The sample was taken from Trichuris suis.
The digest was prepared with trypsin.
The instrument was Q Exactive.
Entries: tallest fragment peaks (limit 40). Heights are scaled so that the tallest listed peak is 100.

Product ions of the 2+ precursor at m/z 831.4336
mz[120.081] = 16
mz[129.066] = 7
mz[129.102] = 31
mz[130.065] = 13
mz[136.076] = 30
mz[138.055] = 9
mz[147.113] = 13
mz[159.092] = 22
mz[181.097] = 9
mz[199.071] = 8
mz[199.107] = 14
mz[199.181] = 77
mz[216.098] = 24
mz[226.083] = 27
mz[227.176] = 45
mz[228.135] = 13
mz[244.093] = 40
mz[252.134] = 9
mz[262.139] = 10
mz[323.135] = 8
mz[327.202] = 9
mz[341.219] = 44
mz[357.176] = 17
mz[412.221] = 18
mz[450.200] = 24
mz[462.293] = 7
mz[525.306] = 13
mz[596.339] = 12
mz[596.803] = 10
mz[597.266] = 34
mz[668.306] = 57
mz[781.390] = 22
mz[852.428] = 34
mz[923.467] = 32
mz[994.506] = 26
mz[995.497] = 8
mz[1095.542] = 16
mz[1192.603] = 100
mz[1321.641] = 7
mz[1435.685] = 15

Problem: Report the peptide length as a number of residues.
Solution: Peptide length = 16 residues.

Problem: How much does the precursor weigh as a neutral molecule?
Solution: The m/z less the proton mass (1.00728), all multiplied by 2, is 1660.853 Da.

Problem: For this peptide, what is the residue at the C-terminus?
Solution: That is lysine (K).

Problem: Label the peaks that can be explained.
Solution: 120.08 (Imm-F), 129.10 (y1-H2O), 147.11 (y1), 181.10 (internal PT-H2O), 199.11 (internal PT), 199.18 (a2), 216.10 (internal NE-CO), 226.08 (internal NE-H2O), 227.18 (b2), 228.14 (internal IN), 244.09 (internal NE), 262.14 (y2), 327.20 (internal AAAI), 341.22 (b3), 357.18 (internal INE), 412.22 (internal PTAAA), 450.20 (y4), 525.31 (internal PTAAAI), 596.80 (y12++), 597.27 (y5), 668.31 (y6), 781.39 (y7), 852.43 (y8), 923.47 (y9), 994.51 (y10), 1095.54 (y11), 1192.60 (y12), 1321.64 (y13), 1435.69 (y14)

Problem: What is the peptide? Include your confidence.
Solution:
1) IINEPTAAAIAFGMDK [confident]

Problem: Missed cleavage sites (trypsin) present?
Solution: None.